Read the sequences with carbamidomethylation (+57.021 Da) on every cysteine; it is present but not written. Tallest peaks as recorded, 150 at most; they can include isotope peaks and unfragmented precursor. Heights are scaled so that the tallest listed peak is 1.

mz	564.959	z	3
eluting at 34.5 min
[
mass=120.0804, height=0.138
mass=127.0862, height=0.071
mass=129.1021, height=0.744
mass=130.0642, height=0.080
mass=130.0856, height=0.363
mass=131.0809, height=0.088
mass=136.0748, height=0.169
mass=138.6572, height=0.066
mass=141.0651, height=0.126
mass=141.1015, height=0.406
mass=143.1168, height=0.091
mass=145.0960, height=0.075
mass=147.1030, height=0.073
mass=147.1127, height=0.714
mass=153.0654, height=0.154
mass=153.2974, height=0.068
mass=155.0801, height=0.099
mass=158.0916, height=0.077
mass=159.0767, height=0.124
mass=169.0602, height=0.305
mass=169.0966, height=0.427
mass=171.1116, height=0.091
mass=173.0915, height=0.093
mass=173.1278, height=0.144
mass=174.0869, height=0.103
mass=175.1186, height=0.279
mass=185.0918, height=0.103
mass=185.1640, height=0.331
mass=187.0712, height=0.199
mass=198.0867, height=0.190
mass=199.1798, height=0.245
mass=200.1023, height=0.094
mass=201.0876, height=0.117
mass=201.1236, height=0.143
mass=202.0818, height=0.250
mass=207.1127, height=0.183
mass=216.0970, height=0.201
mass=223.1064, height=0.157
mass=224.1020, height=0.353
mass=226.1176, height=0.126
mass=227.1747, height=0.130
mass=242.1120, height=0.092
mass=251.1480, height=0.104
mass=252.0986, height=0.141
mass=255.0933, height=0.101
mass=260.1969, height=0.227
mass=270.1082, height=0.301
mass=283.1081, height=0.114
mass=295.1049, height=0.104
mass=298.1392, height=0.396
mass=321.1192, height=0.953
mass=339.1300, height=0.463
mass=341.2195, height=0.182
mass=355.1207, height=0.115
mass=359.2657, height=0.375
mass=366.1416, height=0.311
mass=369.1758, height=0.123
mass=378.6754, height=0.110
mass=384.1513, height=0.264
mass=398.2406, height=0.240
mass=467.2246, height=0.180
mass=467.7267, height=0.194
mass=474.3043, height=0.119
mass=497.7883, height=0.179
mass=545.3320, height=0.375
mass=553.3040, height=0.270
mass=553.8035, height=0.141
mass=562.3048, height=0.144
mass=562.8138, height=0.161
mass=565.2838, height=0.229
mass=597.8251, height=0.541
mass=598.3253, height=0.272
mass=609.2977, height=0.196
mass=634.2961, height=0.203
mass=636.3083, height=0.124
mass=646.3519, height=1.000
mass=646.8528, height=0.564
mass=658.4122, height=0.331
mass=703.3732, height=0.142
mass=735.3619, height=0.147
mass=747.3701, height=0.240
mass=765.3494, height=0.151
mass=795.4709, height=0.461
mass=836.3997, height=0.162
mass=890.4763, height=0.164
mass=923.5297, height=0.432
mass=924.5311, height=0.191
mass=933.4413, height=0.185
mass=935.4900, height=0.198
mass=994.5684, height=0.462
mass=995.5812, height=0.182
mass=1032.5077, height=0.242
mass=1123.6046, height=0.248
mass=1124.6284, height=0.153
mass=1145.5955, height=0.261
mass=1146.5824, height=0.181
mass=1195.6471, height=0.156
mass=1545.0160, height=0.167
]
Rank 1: EGTNPAEAGAHIADVLK (near certain)
Elemental formula: C72H117N21O26
Explained intensity: 46%
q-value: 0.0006
Organism: Pseudoramibacter alactolyticus
Observed mass: 1691.855 Da
Peak labels: {"129.1021": "y1-H2O", "130.0856": "y1-NH3", "147.1127": "y1", "159.0767": "a2", "169.0602": "b2-H2O", "187.0712": "b2", "200.1023": "AGA internal", "260.1969": "y2", "270.1082": "b3-H2O", "298.1392": "PAE internal", "359.2657": "y3", "369.1758": "PAEA internal", "384.1513": "b4-H2O", "398.2406": "y7++", "497.7883": "y10++", "545.3320": "y5", "553.3040": "y11-H2O++", "553.8035": "y11-H2O++ M+1", "562.3048": "y11++", "597.8251": "y12++", "598.3253": "y12++ M+1", "646.3519": "y13++", "646.8528": "y13++ M+1", "658.4122": "y6", "703.3732": "y14++", "795.4709": "y7", "923.5297": "y9", "924.5311": "y9 M+1", "994.5684": "y10", "1123.6046": "y11"}

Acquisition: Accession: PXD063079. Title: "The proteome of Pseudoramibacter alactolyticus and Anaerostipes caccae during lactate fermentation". The study's record names Anaerostipes caccae and Pseudoramibacter alactolyticus. Sample conditions: material: cells; time: mid-exponential phase. Protease used: trypsin. The mass spectrometer used was Q Exactive, with HCD as the fragmentation method.